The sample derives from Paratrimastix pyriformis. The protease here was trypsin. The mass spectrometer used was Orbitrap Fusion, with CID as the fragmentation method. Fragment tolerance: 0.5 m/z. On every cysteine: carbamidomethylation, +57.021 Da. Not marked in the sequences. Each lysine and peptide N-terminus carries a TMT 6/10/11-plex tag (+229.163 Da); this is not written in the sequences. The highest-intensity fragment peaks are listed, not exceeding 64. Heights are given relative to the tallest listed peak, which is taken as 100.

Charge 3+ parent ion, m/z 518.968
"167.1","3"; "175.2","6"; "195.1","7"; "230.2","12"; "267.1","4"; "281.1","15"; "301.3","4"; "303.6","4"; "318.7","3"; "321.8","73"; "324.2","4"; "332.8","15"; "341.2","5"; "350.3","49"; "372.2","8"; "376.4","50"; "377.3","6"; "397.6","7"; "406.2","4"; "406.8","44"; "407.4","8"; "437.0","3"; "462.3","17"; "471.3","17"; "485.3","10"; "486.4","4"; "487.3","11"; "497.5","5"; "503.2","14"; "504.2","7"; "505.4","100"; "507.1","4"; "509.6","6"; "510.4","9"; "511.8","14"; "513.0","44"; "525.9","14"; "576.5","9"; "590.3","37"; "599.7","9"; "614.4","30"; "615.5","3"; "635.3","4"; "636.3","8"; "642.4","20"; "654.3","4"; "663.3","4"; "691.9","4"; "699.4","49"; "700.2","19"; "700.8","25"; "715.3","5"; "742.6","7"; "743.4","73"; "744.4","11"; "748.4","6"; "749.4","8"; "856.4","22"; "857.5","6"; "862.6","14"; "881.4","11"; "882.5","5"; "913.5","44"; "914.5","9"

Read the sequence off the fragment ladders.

The precursor has m/z 518.968 and charge 3+, which gives a neutral mass of 1553.882 Da.

y series, C-terminal end first, starting from the mass of water plus a proton (19.018):
y1 376.4: +357.4 = K(+229.16)
y2 505.4: +129.0 = E
y3 642.4: +137.0 = H
y4 699.4: +57.0 = G
Final y -> MH+: 855.5 = a stretch that the mass alone does not identify

b series, read from the N-terminus, starting from a proton (1.007):
b1 301.3: +300.3 = A with the terminal +229.16
b2 372.2: +70.9 = A
b3 485.3: +113.1 = L/I
b4 614.4: +129.1 = E
b5 743.4: +129.0 = E
b6 856.4: +113.0 = L/I
b7 913.5: +57.1 = G
Remainder from the last b ion to MH+ minus water: 623.4 = a stretch that the mass alone does not identify

The matched peptide reads AALEEIGHEK and has a calculated mass of 1553.882 Da. The steps do not tell L from I, so the letters chosen there are not shown by the ladders.

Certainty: 0.99
Annotated peaks: b1+ = 301.3, y3++ = 321.8, y4++ = 350.3, b2+ = 372.2, y1+ = 376.4, y1+ isotope = 377.3, y5++ = 406.8, y6-H2O++ = 462.3, y6++ = 471.3, b3+ = 485.3, b3+ isotope = 486.4, y2-H2O+ = 487.3, y2+ = 505.4, parent-H2O+++ = 513.0, b8++ = 525.9, b9++ = 590.3, b4+ = 614.4, b4+ isotope = 615.5, y3+ = 642.4, y4+ = 699.4, y4+ isotope = 700.2, b5+ = 743.4, b5+ isotope = 744.4, b6+ = 856.4, b6+ isotope = 857.5, b7+ = 913.5, b7+ isotope = 914.5